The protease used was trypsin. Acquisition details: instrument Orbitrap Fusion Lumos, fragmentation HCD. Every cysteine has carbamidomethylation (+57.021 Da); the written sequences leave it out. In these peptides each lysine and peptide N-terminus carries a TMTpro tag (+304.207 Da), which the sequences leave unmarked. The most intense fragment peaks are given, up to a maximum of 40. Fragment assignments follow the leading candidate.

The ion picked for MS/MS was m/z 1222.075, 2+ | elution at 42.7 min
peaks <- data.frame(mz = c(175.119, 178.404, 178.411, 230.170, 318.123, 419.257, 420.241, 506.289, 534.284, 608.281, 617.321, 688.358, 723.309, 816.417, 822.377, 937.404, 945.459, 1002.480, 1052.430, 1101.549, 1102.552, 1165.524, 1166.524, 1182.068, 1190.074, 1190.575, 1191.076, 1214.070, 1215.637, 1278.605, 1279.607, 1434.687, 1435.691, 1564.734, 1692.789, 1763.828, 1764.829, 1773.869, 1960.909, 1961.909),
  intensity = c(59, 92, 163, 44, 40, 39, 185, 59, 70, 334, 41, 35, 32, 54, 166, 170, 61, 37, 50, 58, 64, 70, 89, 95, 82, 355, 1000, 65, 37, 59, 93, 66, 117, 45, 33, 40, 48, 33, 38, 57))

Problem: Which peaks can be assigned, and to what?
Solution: {"y1": 175.12, "y5": 608.28, "y6": 723.31, "y7": 822.38, "y8": 937.40, "y9": 1052.43, "y10": 1165.52, "y11": 1278.61, "y13": 1434.69, "b1": 420.24, "b2": 534.28, "y2-NH3": 318.12, "b3-CH4SO": 617.32, "b4-CH4SO": 688.36, "b5-CH4SO": 816.42, "b6-CH4SO": 945.46, "b7-CH4SO": 1002.48, "b8-CH4SO": 1101.55, "a2": 506.29, "prec-CH4SO^2+": 1190.07, "b8-CH4SO isotope": 1102.55, "y10 isotope": 1166.52}

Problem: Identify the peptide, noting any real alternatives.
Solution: DNM[+15.9949]AQEGVILDDVDSSVCR (confidence 99%)

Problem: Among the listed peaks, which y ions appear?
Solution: y1, y5, y6, y7, y8, y9, y10, y11 and y13.

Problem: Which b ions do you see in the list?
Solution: b1 and b2.